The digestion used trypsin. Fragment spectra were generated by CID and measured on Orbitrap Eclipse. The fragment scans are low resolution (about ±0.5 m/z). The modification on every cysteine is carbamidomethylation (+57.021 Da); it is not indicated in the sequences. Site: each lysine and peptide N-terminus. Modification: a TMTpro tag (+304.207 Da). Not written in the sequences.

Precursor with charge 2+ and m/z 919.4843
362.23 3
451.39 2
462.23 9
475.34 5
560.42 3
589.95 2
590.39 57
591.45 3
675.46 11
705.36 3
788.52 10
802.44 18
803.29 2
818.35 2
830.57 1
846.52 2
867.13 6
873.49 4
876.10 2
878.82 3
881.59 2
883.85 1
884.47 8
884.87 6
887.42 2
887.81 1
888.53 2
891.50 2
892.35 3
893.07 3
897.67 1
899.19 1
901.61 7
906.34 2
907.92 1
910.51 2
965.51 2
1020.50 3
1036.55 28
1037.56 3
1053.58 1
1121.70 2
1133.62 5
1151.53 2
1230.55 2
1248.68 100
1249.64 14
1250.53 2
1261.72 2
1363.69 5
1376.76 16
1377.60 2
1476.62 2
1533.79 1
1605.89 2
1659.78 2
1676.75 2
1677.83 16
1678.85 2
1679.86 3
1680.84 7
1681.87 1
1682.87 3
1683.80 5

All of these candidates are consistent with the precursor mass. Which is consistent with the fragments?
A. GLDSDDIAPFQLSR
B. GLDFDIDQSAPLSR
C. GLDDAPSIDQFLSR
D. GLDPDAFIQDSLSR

Answer D: GLDPDAFIQDSLSR. Matched b and y ions: 9 for A, 8 for B, 11 for C and 18 for D.

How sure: very strong
Annotation: 1248.68 y_11 | 590.39 b_3 | 1036.55 y_9 | 802.44 b_5 | 1376.76 b_10 | 1249.64 y_11 isotope | 462.23 y_4 | 1363.69 y_12 | 475.34 b_2 | 873.49 b_6 | 362.23 b_1 | 1020.50 b_7 | 1037.56 y_9 isotope | 705.36 y_6 | 560.42 y_5-NH3 | 591.45 b_3 isotope | 818.35 y_7 | 965.51 y_8 | 803.29 b_5 isotope | 1377.60 b_10 isotope | 1261.72 b_9